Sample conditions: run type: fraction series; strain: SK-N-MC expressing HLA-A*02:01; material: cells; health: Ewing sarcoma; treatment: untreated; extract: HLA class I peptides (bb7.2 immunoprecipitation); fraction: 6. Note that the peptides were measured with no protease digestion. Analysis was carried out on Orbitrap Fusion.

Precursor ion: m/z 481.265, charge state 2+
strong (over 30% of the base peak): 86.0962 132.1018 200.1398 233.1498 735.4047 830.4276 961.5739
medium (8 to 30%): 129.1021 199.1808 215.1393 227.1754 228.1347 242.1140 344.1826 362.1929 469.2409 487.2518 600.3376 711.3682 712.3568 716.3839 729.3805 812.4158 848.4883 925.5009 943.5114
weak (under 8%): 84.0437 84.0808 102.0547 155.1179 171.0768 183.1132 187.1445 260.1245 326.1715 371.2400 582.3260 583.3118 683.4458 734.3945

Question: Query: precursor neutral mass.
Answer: 960.515 Da, calculated as (m/z − 1.00728) × 2.

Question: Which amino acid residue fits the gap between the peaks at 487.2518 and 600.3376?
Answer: Subtraction gives 113.0858, which matches the residue mass of leucine or isoleucine (L/I) (113.0841).

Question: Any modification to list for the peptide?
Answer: No modifications to list.

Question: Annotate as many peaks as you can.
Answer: 84.0437 Imm-E-H2O | 86.0962 Imm-L/I | 102.0547 Imm-E | 132.1018 y1+ | 200.1398 a2+ | 215.1393 y2-H2O+ | 228.1347 b2+ | 233.1498 y2+ | 242.1140 internal TSA-H2O | 260.1245 internal TSA | 344.1826 y3-H2O+ | 362.1929 y3+ | 469.2409 b5-H2O+ | 487.2518 b5+ | 582.3260 b6-H2O+ | 583.3118 b6-NH3+ | 600.3376 b6+ | 711.3682 b7-H2O+ | 712.3568 b7-NH3+ | 716.3839 y7-H2O+ | 729.3805 b7+ | 734.3945 y7+ | 812.4158 b8-H2O+ | 830.4276 b8+

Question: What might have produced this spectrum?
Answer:
- NLTSAIETL: 0.98